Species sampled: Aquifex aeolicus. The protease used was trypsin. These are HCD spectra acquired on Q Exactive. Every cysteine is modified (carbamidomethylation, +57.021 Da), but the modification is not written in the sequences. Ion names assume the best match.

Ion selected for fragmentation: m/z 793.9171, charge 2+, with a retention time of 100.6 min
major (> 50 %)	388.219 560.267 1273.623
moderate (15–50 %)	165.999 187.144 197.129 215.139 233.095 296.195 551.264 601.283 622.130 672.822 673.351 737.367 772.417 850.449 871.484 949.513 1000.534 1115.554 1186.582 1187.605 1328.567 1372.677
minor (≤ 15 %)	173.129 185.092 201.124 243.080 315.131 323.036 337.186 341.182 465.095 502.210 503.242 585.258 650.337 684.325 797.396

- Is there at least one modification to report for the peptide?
  No, none.

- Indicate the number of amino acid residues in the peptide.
  It has 16 residues.

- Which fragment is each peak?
  173.129 int TV-CO, 185.092 int PS, 187.144 a2, 197.129 b2-H2O, 201.124 int TV, 215.139 b2, 296.195 b3-H2O, 388.219 y4, 503.242 y5, 560.267 y6, 673.351 y7, 737.367 y15++, 772.417 y8, 797.396 b8-H2O, 871.484 y9, 1000.534 y10, 1115.554 y11, 1186.582 y12, 1273.623 y13, 1372.677 y14

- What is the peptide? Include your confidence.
  ITVSADEVVIGDPSGK - very high, 99%

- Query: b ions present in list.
  b2.

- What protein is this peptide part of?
  2-dehydropantoate 2-reductase (aq_1727, O67619), residues 136 to 151.